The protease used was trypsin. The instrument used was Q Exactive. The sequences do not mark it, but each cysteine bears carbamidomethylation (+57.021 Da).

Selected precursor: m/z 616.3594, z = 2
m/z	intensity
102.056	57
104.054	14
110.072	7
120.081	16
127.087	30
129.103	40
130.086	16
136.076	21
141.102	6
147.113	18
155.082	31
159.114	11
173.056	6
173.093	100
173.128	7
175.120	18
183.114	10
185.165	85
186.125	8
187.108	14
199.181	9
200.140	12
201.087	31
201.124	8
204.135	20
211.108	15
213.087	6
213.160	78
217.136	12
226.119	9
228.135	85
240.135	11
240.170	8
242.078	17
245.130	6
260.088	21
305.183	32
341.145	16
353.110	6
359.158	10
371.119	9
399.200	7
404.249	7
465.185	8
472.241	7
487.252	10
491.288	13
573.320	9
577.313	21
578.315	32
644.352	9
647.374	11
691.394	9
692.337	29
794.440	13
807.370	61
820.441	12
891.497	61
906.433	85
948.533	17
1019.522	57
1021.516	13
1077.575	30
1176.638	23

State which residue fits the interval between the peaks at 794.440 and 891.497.
The spacing of 97.057 matches proline (P), whose residue mass is 97.053.

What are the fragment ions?
120.08: imm F
129.10: y1-18
130.09: y1-17
147.11: y1
200.14: a2
211.11: b2-17
228.14: b2
573.32: y5-17
647.37: y6
794.44: y7
891.50: y8

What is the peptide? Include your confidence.
INIPFGTQLTK
Confidence in the match: 99%
Looks chimeric with: AEDGSVLVEKELSSVTGK [z=3] - b2 201.09, y2 204.14, y3 305.18, y4 404.25, y6 578.32, y8 820.44, y9 948.53, y10 1077.58